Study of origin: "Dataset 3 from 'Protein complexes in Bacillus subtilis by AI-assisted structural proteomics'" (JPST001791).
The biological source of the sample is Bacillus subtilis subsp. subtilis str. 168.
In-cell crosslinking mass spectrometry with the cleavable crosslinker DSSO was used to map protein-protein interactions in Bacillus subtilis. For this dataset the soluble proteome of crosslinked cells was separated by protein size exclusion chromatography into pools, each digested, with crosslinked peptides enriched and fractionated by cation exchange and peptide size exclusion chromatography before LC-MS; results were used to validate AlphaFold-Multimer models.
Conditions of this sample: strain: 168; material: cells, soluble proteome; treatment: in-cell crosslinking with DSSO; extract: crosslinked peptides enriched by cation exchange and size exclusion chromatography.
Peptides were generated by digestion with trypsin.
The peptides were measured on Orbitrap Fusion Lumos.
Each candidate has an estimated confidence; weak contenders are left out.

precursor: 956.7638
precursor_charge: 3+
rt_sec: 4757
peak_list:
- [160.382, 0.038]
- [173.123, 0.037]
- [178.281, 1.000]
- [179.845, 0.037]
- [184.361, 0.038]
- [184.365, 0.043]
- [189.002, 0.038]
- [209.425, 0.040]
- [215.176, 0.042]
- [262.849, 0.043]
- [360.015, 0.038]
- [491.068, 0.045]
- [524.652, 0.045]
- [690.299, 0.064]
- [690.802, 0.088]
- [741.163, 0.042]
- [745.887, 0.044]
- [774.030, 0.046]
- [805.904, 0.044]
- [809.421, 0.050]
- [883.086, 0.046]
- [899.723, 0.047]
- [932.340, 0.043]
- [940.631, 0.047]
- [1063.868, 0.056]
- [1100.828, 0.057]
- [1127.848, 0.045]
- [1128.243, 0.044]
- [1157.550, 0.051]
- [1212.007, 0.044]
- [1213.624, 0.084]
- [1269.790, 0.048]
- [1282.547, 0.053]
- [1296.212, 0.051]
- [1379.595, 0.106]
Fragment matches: 690.299 y12++, 690.802 y12++ isotope, 932.340 y8-NH3, 1282.547 y11, 1379.595 y12
Sequence: [Gln->pyro-Glu]-QM[Oxidation]DFILKEDGELAPFSVQEEDEGDK - 60%
Measured neutral mass: 2867.270 Da